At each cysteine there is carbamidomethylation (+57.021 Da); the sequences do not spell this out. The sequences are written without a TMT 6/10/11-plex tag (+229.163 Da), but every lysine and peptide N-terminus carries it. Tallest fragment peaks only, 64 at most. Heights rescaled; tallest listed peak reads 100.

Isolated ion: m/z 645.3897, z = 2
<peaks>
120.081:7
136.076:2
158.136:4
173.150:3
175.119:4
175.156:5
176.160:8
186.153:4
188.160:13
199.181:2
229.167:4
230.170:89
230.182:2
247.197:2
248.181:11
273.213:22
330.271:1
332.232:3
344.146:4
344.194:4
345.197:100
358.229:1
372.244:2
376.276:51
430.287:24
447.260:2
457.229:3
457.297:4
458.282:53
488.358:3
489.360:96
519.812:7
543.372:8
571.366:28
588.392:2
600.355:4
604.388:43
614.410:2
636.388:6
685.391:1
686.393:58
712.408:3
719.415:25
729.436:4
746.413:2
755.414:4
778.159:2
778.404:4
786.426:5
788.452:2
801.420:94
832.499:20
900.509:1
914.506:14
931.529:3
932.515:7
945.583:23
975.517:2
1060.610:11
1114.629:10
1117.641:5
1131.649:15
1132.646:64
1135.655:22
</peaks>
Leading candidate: DLIDDLK (confidence 50%); DLLDDLK (confidence 50%)
The sequence fits with Ile and with Leu.
Ions assigned (top candidate): 230.170 whole tag | 344.146 int(IDD) | 345.197 b1 | 376.276 y1 | 430.287 a2 | 457.229 int(LIDD) | 458.282 b2 | 489.360 y2 | 543.372 a3 | 571.366 b3 | 604.388 y3 | 636.388 parent-H2O^2 | 686.393 b4 | 719.415 y4 | 801.420 b5 | 832.499 y5 | 914.506 b6 | 945.583 y6

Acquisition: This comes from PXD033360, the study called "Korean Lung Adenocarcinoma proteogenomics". Species sampled: Homo sapiens. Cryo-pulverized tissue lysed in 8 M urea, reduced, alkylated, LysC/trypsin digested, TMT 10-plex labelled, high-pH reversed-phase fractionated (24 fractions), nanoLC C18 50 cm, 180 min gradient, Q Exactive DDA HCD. Experimental condition: material: lung tissue; clinical group: never-smoker lung adenocarcinoma without EGFR or ALK alteration; extract: tryptic peptides, high-pH reversed-phase fraction, global proteome; fraction: 16. Proteins were subjected to digestion with trypsin. Fragmentation by HCD; spectra measured on Q Exactive.